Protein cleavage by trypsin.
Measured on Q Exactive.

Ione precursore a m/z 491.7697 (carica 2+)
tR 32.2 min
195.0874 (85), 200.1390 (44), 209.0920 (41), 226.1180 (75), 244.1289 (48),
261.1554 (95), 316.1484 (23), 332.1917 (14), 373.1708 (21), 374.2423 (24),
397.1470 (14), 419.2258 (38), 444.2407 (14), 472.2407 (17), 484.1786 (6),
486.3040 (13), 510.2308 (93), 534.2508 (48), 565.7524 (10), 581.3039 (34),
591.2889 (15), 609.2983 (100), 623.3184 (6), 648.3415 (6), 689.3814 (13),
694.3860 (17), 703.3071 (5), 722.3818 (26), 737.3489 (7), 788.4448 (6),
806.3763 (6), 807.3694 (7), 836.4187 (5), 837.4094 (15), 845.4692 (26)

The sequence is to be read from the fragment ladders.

The precursor is at m/z 491.7697, its charge is 2+, and its neutral mass is 981.525 Da.

y ladder from the C-terminus, baseline water + proton = 19.018:
y2 261.1554: +242.1376 = a gap that may be E + L/I, or K + N (this step gives no order)
y3 374.2423: +113.0869 = L/I
y? 689.3814: +315.1391 = a gap that may be E + W (this step gives no order)
y? 788.4448: +99.0634 = V
y? 845.4692: +57.0244 = G
Gap from the last y ion to MH+: 137.06 = H

Start at 1.007 (a proton) and follow the b series from the N-terminus:
b2 195.0874: +194.0801 = a gap that may be G + H (this step gives no order)
b? 510.2308: +315.1434 = a stretch that the mass alone does not identify
b? 609.2983: +99.0675 = V
b? 722.3818: +113.0835 = L/I
b? 836.4187: +114.0369 = N
What remains between the final b ion and the whole peptide (MH+, less water)? 128.10 = K

The complement of y 689.3814 lies 216.07 from b 510.2308: a gap that may be D + T, or E + S (this step gives no order)

Together the steps give HGV{216.07}VLNK, with each open stretch written as its mass. Any L could be I.

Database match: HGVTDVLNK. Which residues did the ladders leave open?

216.07: TD, 216.075 by calculation
Its calculated mass is 981.524 Da, and the precursor gives 981.525.

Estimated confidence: high, 99%
Annotated peaks:
| m/z | ion |
|---|---|
| 195.0874 | b2 |
| 244.1289 | y2-NH3 |
| 261.1554 | y2 |
| 316.1484 | int VTD |
| 373.1708 | int GVTD |
| 374.2423 | y3 |
| 510.2308 | b5 |
| 581.3039 | a6 |
| 591.2889 | b6-H2O |
| 609.2983 | b6 |
| 689.3814 | y6 |
| 694.3860 | a7 |
| 722.3818 | b7 |
| 788.4448 | y7 |
| 836.4187 | b8 |
| 845.4692 | y8 |